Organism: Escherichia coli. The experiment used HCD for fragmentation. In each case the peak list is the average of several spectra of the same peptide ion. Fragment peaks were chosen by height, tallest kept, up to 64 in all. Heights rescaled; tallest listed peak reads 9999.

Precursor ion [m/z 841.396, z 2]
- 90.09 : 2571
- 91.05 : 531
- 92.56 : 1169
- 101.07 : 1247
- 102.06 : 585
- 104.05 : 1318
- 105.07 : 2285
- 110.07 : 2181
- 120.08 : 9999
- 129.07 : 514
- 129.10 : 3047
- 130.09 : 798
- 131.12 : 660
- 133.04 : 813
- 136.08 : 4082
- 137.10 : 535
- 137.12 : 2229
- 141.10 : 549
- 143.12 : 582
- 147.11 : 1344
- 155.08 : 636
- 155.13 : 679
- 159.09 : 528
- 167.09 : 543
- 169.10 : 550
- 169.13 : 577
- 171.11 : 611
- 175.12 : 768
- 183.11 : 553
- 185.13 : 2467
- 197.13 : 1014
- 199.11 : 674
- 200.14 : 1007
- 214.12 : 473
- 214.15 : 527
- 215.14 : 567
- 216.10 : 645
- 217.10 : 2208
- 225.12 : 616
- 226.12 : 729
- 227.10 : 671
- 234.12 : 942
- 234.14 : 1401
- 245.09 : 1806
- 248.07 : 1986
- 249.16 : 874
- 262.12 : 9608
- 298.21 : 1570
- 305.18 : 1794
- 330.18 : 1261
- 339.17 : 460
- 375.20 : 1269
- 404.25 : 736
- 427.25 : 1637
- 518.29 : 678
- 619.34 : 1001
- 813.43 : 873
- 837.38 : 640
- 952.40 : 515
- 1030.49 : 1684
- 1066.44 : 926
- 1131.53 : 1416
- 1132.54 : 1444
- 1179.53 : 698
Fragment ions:
y1: 147.11
y2: 234.14
y3: 305.18
y4: 404.25
y5: 518.29
y6: 619.34
y8: 837.38
y9: 952.40
y10: 1066.44
y11: 1179.53
b2: 262.12
b3: 375.20
y1-H2O: 129.10
y1-NH3: 130.09
b2-NH3: 245.09
a2: 234.12
Q immonium: 101.07
F immonium: 120.08
Assignment: FNIQLNDCDTNVASK, 0.99
Molecular formula: C70H112N20O26S; Theoretical neutral mass: 1680.7777 Da; Intensity explained: 43%; Source protein: Type-1 fimbrial protein, A chain (fimA, P04128); Protein positions: 77-91; Taxon: Escherichia coli; Order not fixed by the main ion series: F1-N2, C8-D9